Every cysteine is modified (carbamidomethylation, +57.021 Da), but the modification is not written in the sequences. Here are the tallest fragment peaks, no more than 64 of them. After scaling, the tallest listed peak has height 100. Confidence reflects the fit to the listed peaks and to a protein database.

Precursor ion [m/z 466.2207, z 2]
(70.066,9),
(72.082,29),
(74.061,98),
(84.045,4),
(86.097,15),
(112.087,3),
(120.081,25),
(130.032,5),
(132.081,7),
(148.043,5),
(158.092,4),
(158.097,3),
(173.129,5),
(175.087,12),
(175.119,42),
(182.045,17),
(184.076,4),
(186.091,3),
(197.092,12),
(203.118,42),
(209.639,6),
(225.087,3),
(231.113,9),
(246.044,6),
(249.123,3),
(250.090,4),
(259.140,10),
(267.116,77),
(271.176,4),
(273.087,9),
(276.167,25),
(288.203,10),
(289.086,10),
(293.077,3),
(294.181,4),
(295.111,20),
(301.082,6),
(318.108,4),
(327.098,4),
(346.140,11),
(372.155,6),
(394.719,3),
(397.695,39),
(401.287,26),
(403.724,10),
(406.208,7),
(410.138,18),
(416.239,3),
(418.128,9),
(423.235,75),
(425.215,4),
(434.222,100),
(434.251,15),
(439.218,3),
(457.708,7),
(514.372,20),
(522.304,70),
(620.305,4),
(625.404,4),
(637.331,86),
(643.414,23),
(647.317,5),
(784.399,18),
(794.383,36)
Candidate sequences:
- M[Oxidation]FDVFTR [0.99]
PTMs: oxidation on M1
Chemical formula: C42H62N10O12S
Precursor error: -0.1 ppm
Organism: Synechocystis sp.
Neutral mass: 930.427 Da
Stretches of unproven order: none
Explained peaks: 175.119 (y1) | 276.167 (y2) | 423.235 (y3) | 522.304 (y4) | 637.331 (y5) | 784.399 (y6) | 295.111 (b2) | 410.138 (b3) | 158.092 (y1-NH3) | 259.140 (y2-NH3) | 406.208 (y3-NH3) | 620.305 (y5-NH3) | 231.113 (b2-CH4SO) | 346.140 (b3-CH4SO) | 267.116 (a2) | 434.222 (parent-CH4SO²⁺) | 457.708 (parent-NH3²⁺) | 249.123 (internal FT) | 72.082 (imm V) | 74.061 (imm T) | 112.087 (imm R-NH3) | 120.081 (imm F)

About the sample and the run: This one is from Synechocystis sp. PCC 6803 substr. GT-I. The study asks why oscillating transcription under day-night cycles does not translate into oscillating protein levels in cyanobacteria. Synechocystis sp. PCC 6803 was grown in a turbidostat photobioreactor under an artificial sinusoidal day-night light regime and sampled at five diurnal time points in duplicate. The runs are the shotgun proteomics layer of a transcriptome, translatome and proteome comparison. Sample details: strain: PCC 6803 substrain GT-I; material: cells; medium: BG-11; setting: turbidostat photobioreactor, artificial day-night light regime, 7% CO2. The protein sample was treated with trypsin for digestion. Which instrument and fragmentation? Q Exactive HF and HCD.